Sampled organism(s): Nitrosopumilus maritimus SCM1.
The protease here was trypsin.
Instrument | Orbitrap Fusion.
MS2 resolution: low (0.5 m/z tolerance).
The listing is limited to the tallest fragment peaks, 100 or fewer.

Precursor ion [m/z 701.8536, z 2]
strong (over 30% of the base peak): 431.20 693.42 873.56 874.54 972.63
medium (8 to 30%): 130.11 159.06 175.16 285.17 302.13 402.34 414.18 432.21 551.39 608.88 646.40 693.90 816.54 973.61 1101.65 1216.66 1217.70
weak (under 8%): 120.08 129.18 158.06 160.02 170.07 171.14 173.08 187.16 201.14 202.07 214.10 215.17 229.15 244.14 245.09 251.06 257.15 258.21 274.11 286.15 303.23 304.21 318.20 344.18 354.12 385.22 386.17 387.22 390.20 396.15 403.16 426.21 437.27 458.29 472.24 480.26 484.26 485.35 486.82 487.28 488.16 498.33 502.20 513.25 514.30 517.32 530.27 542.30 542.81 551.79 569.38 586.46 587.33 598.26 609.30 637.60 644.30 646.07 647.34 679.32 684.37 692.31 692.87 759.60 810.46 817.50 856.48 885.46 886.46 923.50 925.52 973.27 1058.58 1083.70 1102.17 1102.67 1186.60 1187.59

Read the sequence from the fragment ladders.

Given a precursor m/z of 701.8536 and a charge of 2+, the neutral mass equals 1401.693 Da.

Series: y; read from: C-terminus; start: water plus a proton (19.018):
y1 175.16: +156.14 = R
y2 303.23: +128.07 = K/Q
y3 402.34: +99.11 = V
y4 517.32: +114.98 = D
y5 646.40: +129.08 = E
y7 816.54: +170.14 = a mass that would fit A + V, or G + L/I
y8 873.56: +57.02 = G
y9 972.63: +99.07 = V
y10 1101.65: +129.02 = E
y11 1216.66: +115.01 = D
Beyond the last y ion, up to the whole peptide (MH+): 186.04 = W

b series, read from the N-terminus, starting from a proton (1.007):
b2 302.13: +301.12 = a mass that would fit D + W
b3 431.20: +129.07 = E
b4 530.27: +99.07 = V
b5 587.33: +57.06 = G
b6 644.30: +56.97 = G
b8 886.46: +242.16 = a mass that would fit E + L/I, or K/Q + N

Joining the ladders at b 644.30 and y 646.40: 113.01 = L/I

The peptide assignment is WDEVGGLEDVKR, for which the calculated mass is 1401.689 Da. The ladders do not distinguish L from I or K from Q.

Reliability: very strong
Labelled peaks: 175.16 -> y1 | 303.23 -> y2 | 402.34 -> y3 | 517.32 -> y4 | 646.40 -> y5 | 816.54 -> y7 | 873.56 -> y8 | 972.63 -> y9 | 1101.65 -> y10 | 551.39 -> y10 2+ | 1216.66 -> y11 | 608.88 -> y11 2+ | 302.13 -> b2 | 431.20 -> b3 | 530.27 -> b4 | 587.33 -> b5 | 644.30 -> b6 | 886.46 -> b8 | 856.48 -> y8-NH3 | 1083.70 -> y10-H2O | 414.18 -> b3-NH3 | 569.38 -> b5-H2O | 274.11 -> a2 | 502.20 -> a4 | 285.17 -> y2-H2O or b2-NH3 | 432.21 -> b3 13C | 647.34 -> y5 13C | 817.50 -> y7 13C | 874.54 -> y8 13C | 1217.70 -> y11 13C